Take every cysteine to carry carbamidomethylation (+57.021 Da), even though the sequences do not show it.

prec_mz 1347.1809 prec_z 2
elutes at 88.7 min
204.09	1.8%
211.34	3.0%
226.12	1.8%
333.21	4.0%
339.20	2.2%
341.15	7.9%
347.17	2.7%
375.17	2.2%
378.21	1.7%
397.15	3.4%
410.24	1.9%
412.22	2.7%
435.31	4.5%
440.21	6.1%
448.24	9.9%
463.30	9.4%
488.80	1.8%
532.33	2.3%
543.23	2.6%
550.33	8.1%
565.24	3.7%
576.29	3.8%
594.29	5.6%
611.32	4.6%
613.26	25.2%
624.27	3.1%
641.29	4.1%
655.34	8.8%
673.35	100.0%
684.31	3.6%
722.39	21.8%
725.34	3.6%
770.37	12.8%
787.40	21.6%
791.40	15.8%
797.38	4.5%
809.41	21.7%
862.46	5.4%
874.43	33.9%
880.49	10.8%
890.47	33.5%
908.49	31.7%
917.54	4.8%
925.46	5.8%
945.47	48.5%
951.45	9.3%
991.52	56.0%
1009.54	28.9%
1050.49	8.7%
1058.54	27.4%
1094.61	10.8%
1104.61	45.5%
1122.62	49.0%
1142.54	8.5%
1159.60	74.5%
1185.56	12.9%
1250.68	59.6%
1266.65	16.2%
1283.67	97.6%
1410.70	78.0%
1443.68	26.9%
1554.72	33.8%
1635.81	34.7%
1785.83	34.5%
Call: ILVHSGDSVTIQCPGAIASNPQDVSK (prob. 99%)
Calculated mass: 2692.3490 Da | Matched intensity: 80% | Bonds covered: 17 of 25 | From protein: SAG-related sequence SRS25 (BN1205_035070, B9PSP5) | Residues: 44-69 | Species: Toxoplasma gondii | Precursor neutral mass: 2692.347 Da
Peak assignments:
internal PQ	226.12
y3	333.21
internal PGAI	339.20
internal PQD	341.15
internal HSGD	397.15
internal PGAIA	410.24
a4	435.31
internal PQDV	440.21
y4	448.24
b4	463.30
b5-H2O	532.33
b5	550.33
y5	576.29
y6-H2O	655.34
y6	673.35
b7	722.39
y7-NH3	770.37
y7	787.40
b8-H2O	791.40
b8	809.41
y8	874.43
a9	880.49
b9-H2O	890.47
b9	908.49
y9	945.47
b10-H2O	991.52
b10	1009.54
y10	1058.54
b11-H2O	1104.61
b11	1122.62
b12	1250.68
y13-NH3	1266.65
y13	1283.67
b13	1410.70
y14	1443.68
y15-NH3	1554.72
b16	1635.81

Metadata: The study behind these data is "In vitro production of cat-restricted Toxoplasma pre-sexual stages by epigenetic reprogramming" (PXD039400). Species listed for the study: Homo sapiens and Toxoplasma gondii RH. Experimental condition: strain: RH AP2XII-1 mAID / AP2XI-2 mAID; material: infected human foreskin fibroblast cells; genotype: AP2XII-1 and AP2XI-2 conditional double knockdown (auxin-inducible degron); treatment: indole-3-acetic acid (AP2 depletion); time: 48 h; medium: DMEM with 10% fetal bovine serum. The protease here was trypsin. The mass spectrometer was Q Exactive HF.